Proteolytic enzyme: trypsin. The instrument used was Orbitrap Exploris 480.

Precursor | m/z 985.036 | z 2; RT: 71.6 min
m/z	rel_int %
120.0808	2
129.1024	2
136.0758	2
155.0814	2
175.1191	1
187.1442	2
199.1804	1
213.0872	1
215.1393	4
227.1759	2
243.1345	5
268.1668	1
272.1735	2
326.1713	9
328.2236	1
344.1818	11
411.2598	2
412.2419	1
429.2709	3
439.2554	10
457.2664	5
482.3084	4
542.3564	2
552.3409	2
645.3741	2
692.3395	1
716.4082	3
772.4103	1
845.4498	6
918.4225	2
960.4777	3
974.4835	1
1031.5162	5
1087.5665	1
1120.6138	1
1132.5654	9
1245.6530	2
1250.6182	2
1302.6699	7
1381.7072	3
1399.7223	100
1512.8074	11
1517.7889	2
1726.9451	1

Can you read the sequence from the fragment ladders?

Precursor m/z 985.036, charge 2+, neutral mass 1968.057 Da.

y series (read from the C-terminus; start 19.018, water plus a proton):
y1 175.1191: +156.1013 = R
y2 272.1735: +97.0544 = P
y4 482.3084: +210.1349 = possibly L/I + P (order not shown)
y5 645.3741: +163.0657 = Y
y6 716.4082: +71.0341 = A
y7 845.4498: +129.0416 = E
y8 960.4777: +115.0279 = D
y9 1031.5162: +71.0385 = A
y10 1132.5654: +101.0492 = T
y11 1245.6530: +113.0876 = L/I
y12 1302.6699: +57.0169 = G
y13 1399.7223: +97.0524 = P
y14 1512.8074: +113.0851 = L/I
y16 1726.9451: +214.1377 = possibly L/I + T (order not shown)
Difference between MH+ and the last y ion: 242.12 = possibly E + L/I, or K + N, or N + Q (order not shown)

b ladder (N-terminus first), start = proton (1.007):
b2 243.1345: +242.1272 = possibly E + L/I, or K + N (order not shown)
b3 344.1818: +101.0473 = T
b4 457.2664: +113.0846 = L/I

So far the sequence reads [242.1272 Da]TLLPGLTADEAY[210.1349 Da]PR, with masses in place of the unread parts. Read L as L or I.

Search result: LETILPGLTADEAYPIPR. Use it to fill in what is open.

242.1272 Da is LE, whose residues add up to 242.127.
210.1349 Da is PI, whose residues add up to 210.137.
Its calculated mass is 1968.057 Da, and the precursor gives 1968.057.

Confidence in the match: 0.99
Peak labels: 136.08 -> Imm-Y; 155.08 -> internal PG; 175.12 -> y1; 199.18 -> internal IL-CO; 215.14 -> a2; 227.18 -> internal IL; 243.13 -> b2; 268.17 -> internal LPG; 272.17 -> y2; 326.17 -> b3-H2O; 328.22 -> internal TIL; 344.18 -> b3; 429.27 -> a4; 439.26 -> b4-H2O; 457.27 -> b4; 482.31 -> y4; 552.34 -> b5-H2O; 645.37 -> y5; 716.41 -> y6; 845.45 -> y7; 960.48 -> y8; 1031.52 -> y9; 1132.57 -> y10; 1245.65 -> y11; 1302.67 -> y12; 1381.71 -> y13-H2O; 1399.72 -> y13; 1512.81 -> y14; 1726.95 -> y16